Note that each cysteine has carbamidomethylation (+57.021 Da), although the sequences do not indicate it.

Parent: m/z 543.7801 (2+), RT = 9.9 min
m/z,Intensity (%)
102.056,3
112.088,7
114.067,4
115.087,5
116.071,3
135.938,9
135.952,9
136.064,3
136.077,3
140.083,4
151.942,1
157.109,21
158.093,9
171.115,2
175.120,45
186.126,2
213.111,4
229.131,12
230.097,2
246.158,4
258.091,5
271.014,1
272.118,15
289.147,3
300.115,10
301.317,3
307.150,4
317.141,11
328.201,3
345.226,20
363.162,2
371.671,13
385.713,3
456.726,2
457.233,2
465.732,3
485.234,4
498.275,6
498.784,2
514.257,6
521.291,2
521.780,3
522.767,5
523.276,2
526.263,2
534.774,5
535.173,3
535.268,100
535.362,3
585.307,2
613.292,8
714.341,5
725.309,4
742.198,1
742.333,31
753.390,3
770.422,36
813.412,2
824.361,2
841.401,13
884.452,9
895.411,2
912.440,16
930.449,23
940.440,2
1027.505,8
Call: RCPAQEVAR
Confidence: near certain
Formula: C43H75N17O14S; Explained intensity: 80%; Backbone bonds with an ion: 7 of 8; Observed mass: 1085.546 Da
Annotation: 175.12 y(1), 246.16 y(2), 345.23 y(3), 770.42 y(7), 385.71 y(7)^2+, 930.45 y(8), 465.73 y(8)^2+, 317.14 b(2), 485.23 b(4), 613.29 b(5), 307.15 b(5)^2+, 742.33 b(6), 371.67 b(6)^2+, 841.40 b(7), 912.44 b(8), 456.73 b(8)^2+, 157.11 y(1)-H2O, 158.09 y(1)-NH3, 229.13 y(2)-NH3, 328.20 y(3)-NH3, 585.31 y(5)-NH3, 753.39 y(7)-NH3, 300.12 b(2)-NH3, 725.31 b(6)-NH3, 363.16 b(6)-NH3^2+, 895.41 b(8)-NH3, 289.15 a(2), 457.23 a(4), 714.34 a(6), 813.41 a(7), 884.45 a(8), 534.77 prec-H2O^2+, 535.27 prec-NH3^2+, 171.12 int(VA), 230.10 int(CP-CO), 258.09 int(CP), 102.06 imm E, 112.09 imm R-NH3

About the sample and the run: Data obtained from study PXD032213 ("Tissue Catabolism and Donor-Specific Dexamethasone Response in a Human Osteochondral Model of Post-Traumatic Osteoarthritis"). Source organism: Homo sapiens. Sample conditions: material: explant culture medium; clinical group: normal (Collins grade 0-1); treatment: mechanical injury + TNF-alpha/IL-6/sIL-6R; dose: 60% strain impact; 25 ng/mL TNF-alpha + 50 ng/mL IL-6 + 250 ng/mL sIL-6R; time: pooled medium days 3-21; medium: low-glucose phenol red-free DMEM. The sample was digested using trypsin. Fragmentation: HCD; instrument: Q Exactive HF-X.